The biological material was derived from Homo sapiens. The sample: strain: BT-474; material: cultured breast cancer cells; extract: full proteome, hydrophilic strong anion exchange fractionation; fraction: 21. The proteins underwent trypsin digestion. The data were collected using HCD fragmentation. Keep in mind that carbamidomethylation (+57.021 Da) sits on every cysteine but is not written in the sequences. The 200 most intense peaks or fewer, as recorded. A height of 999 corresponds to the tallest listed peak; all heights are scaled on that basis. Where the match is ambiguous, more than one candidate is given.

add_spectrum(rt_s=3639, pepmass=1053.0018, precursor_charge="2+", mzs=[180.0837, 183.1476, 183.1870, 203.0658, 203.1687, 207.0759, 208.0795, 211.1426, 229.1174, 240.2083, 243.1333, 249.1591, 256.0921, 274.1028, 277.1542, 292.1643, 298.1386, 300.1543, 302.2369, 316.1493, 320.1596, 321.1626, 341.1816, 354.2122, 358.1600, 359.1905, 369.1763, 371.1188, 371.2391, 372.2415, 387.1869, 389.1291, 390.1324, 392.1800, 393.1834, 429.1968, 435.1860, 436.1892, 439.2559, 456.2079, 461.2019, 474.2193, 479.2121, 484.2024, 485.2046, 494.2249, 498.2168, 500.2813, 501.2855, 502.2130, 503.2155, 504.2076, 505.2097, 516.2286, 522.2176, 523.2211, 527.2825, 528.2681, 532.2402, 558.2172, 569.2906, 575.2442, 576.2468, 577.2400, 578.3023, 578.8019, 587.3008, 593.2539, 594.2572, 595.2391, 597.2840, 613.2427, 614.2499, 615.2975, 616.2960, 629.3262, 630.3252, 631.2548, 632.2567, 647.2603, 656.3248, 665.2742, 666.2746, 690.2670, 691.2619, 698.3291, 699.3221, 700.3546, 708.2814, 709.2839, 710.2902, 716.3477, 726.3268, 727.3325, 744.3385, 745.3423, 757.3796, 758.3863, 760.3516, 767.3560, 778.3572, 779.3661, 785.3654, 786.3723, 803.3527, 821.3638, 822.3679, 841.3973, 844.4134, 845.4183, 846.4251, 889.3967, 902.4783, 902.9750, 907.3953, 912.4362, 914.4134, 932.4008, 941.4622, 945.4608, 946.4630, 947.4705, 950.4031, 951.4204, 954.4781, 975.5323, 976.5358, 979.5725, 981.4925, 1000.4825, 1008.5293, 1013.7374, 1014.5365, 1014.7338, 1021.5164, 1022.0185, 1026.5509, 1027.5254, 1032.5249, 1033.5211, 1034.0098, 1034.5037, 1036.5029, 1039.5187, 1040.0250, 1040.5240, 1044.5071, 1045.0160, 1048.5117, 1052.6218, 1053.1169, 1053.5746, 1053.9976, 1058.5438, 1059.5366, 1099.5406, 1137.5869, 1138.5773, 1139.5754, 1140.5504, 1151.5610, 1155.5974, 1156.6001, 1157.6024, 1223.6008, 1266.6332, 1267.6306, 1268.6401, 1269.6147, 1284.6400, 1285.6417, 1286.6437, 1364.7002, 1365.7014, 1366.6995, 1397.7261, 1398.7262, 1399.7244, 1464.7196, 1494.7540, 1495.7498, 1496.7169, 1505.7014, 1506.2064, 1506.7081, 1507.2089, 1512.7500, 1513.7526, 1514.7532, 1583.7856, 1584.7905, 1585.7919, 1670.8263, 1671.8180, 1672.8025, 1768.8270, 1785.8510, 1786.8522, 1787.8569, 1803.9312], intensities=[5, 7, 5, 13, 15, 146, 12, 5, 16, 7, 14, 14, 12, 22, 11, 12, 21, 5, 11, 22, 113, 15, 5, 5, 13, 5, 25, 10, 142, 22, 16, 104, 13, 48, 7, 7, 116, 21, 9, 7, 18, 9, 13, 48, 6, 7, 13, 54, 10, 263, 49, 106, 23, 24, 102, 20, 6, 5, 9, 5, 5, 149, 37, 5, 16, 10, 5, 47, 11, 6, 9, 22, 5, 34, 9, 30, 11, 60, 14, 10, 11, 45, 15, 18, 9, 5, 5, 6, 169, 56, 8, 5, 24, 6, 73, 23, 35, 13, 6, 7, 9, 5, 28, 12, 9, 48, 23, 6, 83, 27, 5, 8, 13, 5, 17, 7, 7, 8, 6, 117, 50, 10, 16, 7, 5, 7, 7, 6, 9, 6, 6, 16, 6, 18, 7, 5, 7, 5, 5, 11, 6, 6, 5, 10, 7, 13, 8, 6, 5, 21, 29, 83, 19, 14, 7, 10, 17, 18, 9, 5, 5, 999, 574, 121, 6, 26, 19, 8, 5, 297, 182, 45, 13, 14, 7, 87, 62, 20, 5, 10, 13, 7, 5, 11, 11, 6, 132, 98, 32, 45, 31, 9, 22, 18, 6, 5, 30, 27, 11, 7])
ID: [Carbamyl]-YIDSADLEPITSQEEPVR
P(correct): 99%
Modifications: carbamylation on the N-terminus | Chemical formula: C90H141N23O35 | Mass error: -3.3 ppm | Bond coverage: 15 of 17 | Species: Homo sapiens
Peak annotations: 1155.5974: y10; 1156.6001: y10 M+1; 1284.6400: y11; 1285.6417: y11 M+1; 708.2814: b6; 575.2442: b5-H2O; 207.0759: b1; 371.2391: y3; 1512.7500: y13; 1157.6024: y10 M+2; 945.4608: y8; 435.1860: b3; 320.1596: b2; 504.2076: b4-H2O; 389.1291: int. DSAD; 522.2176: b4; 1513.7526: y13 M+1; 1397.7261: y12; 844.4134: y7; 1398.7262: y12 M+1; 709.2839: b6 M+1; 500.2813: y4; 946.4630: y8 M+1; 821.3638: b7; 484.2024: int. QEEP; 593.2539: b5; 1583.7856: y14; 1286.6437: y11 M+2; 576.2468: b5-H2O M+1; 757.3796: y6; 1514.7532: y13 M+2; 1584.7905: y14 M+1; 629.3262: y5; 1785.8510: y16; 1786.8522: y16 M+1; 845.4183: y7 M+1; 1266.6332: y11-H2O; 505.2097: b4-H2O M+1; 822.3679: b7 M+1; 316.1493: int. IDS; 1670.8263: y15; 372.2415: y3 M+1; 274.1028: int. DSA; 298.1386: int. IDS-H2O; 436.1892: b3 M+1; 1399.7244: y12 M+2; 523.2211: b4 M+1; 1267.6306: y11-H2O M+1; 1671.8180: y15 M+1; 1138.5773: y10-NH3; 690.2670: b6-H2O; 1137.5869: y10-H2O; 578.3023: y10++; 229.1174: int. ID; 387.1869: int. IDSA; 950.4031: b8; 321.1626: b2 M+1; 1058.5438: y9; 243.1333: int. LE; 390.1324: int. DSAD M+1; 358.1600: int. DLE; 758.3863: y6 M+1; 203.0658: int. DS; 256.0921: int. DSA-H2O; 292.1643: a2; 208.0795: b1 M+1; 594.2572: b5 M+1; 630.3252: y5 M+1; 1787.8569: y16 M+2; 656.3248: int. PITSQE; 947.4705: y8 M+2; 501.2855: y4 M+1; 578.8019: y10++ M+1; 1585.7919: y14 M+2; 1139.5754: y10-NH3 M+1; 803.3527: b7-H2O; 1268.6401: y11-H2O M+2; 932.4008: b8-H2O; 710.2902: b6 M+2; 429.1968: int. ADLE; 494.2249: a4; 183.1476: int. PI-CO; 941.4622: y17-NH3++; 527.2825: int. PITSQ; 485.2046: int. QEEP M+1; 354.2122: y3-NH3; 846.4251: y7 M+2; 211.1426: int. PI; 1768.8270: y16-NH3; 300.1543: int. ADL